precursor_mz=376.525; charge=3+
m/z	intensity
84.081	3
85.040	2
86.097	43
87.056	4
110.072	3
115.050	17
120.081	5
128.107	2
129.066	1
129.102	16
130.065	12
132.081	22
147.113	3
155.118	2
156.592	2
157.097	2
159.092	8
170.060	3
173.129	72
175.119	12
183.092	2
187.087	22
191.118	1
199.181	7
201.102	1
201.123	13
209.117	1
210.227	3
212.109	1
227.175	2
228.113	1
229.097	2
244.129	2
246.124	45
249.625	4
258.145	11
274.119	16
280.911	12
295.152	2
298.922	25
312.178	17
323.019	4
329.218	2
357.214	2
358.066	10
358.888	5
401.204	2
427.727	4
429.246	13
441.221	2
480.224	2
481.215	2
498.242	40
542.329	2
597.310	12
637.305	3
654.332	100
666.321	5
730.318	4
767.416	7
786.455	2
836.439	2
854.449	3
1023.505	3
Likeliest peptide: SWSIGVGEHR [0.98]
Labelled peaks:
86.097 L/I immonium
110.072 H immonium
129.102 int GV-CO
156.592 y2^2
157.097 int GV
159.092 W immonium
173.129 int SI-CO
175.119 y1
201.123 int SI
212.109 y3-H2O^2
246.124 a2
249.625 y4^2
258.145 int SIG
274.119 b2
295.152 y2-NH3
312.178 y2
357.214 int SIGV
427.727 y8^2
441.221 y3
481.215 y4-NH3
498.242 y4
597.310 y5
637.305 y6-NH3
654.332 y6
767.416 y7
836.439 y8-H2O
854.449 y8
1023.505 y9-NH3

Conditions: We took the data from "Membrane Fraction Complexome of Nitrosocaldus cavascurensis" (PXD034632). The material is from Candidatus Nitrosocaldus cavascurensis. Enzyme: trypsin. Recorded on Q Exactive HF. Processing: isotope clusters collapsed and converted to charge 1; other peaks left as measured.